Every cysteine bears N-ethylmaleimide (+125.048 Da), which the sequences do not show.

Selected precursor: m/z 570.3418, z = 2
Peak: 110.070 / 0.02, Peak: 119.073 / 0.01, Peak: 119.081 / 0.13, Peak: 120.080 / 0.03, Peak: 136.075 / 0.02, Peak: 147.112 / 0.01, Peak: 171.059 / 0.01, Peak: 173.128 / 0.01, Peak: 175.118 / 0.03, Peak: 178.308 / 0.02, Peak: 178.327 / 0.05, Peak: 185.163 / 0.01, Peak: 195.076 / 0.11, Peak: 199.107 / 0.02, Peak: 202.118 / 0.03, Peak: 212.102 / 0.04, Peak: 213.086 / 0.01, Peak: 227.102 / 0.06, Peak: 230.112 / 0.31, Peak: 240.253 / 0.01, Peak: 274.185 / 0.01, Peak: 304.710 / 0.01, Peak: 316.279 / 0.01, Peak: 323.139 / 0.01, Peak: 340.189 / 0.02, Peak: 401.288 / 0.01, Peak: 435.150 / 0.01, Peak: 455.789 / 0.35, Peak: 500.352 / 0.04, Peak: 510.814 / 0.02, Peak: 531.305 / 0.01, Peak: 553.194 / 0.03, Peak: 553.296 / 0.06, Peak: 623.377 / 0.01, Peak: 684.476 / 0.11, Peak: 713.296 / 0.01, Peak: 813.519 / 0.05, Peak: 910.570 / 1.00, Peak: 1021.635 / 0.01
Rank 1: TQPELAVLIR
Match probability: 0.99
Modifications: none | Molecular formula: C51H90N14O15 | Monoisotopic mass: 1138.6710 Da | Backbone bonds with an ion: 6 of 9 | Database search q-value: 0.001 | Measured neutral mass: 1138.669 Da
Fragment assignments:
910.570 → y8
455.789 → y8++
230.112 → b2
684.476 → y6
227.102 → int(PE)
813.519 → y7
500.352 → y4
212.102 → b2-H2O
175.118 → y1
202.118 → a2
510.814 → y9-H2O++
340.189 → int(PEL)
199.107 → int(PE-CO)
401.288 → y3
623.377 → int(PELAVL)
213.086 → b2-NH3

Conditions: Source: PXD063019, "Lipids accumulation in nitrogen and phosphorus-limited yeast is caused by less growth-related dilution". The study covers Yarrowia lipolytica and Rhodotorula toruloides. Sample conditions: strain: IFO0880; material: cells; method: label-free data-dependent acquisition, Orbitrap Fusion Lumos. Enzyme: trypsin. Note that fragmentation was by HCD.